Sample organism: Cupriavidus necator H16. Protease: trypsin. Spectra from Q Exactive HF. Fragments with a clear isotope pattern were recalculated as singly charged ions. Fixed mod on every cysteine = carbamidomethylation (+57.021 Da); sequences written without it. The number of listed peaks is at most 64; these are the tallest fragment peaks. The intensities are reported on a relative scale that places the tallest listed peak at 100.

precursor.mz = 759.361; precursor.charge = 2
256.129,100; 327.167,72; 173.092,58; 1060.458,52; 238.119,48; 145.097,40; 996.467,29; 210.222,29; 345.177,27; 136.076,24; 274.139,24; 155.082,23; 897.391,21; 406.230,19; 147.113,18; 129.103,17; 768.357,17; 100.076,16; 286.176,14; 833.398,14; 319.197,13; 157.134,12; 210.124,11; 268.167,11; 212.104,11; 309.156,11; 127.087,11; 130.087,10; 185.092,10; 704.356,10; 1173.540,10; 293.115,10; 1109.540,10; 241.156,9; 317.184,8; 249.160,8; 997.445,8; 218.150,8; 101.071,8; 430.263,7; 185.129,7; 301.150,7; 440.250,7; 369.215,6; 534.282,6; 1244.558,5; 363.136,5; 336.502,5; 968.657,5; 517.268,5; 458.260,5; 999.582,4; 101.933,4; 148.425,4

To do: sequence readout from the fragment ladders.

With m/z 759.361 and charge 2+, the precursor has a neutral mass of 1516.707 Da.

Reading the y ions from the C-terminus, with water plus a proton (19.018) as the start:
y1 147.113: +128.095 = K
y2 218.150: +71.037 = A
y3 319.197: +101.047 = T
y4 406.230: +87.033 = S
y5 534.282: +128.052 = Q
y7 768.357: +234.075 = a gap that fits M(+15.99) + S (order open)
y8 897.391: +129.034 = E
y9 1060.458: +163.067 = Y
y10 1173.540: +113.082 = L/I
Subtract the last y ion from the whole peptide (MH+): 344.17 = unidentified residues

With a proton (1.007) as the starting point, the b ladder from the N-terminus reads:
b2 173.092: +172.085 = a gap that fits A + T (order open)
b3 274.139: +101.047 = T
b4 345.177: +71.038 = A
b5 458.260: +113.083 = L/I

Putting the steps together: [172.085]TALYE[234.075]QSTAK. This is not a full sequence. I and L are not distinguished.

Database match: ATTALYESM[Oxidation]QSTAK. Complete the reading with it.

172.085 Da is AT, whose residues add up to 172.085.
234.075 Da is SM[Oxidation], whose residues add up to 234.067.
Peptide mass: 1516.708 Da (calculated).

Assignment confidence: 99%
Fragment annotation:
imm Q: 101.071
y1-H2O: 129.103
y1-NH3: 130.087
imm Y: 136.076
a2: 145.097
y1: 147.113
b2-H2O: 155.082
AL-CO internal: 157.134
b2: 173.092
AL internal: 185.129
y2: 218.150
b3-H2O: 256.129
TAL-H2O internal: 268.167
b3: 274.139
TAL internal: 286.176
YE internal: 293.115
a4: 317.184
y3: 319.197
b4-H2O: 327.167
b4: 345.177
y4: 406.230
a5: 430.263
b5-H2O: 440.250
b5: 458.260
y5-NH3: 517.268
y5: 534.282
y7-CH4SO: 704.356
y7: 768.357
y8-CH4SO: 833.398
y8: 897.391
y9-CH4SO: 996.467
y9: 1060.458
y10-CH4SO: 1109.540
y10: 1173.540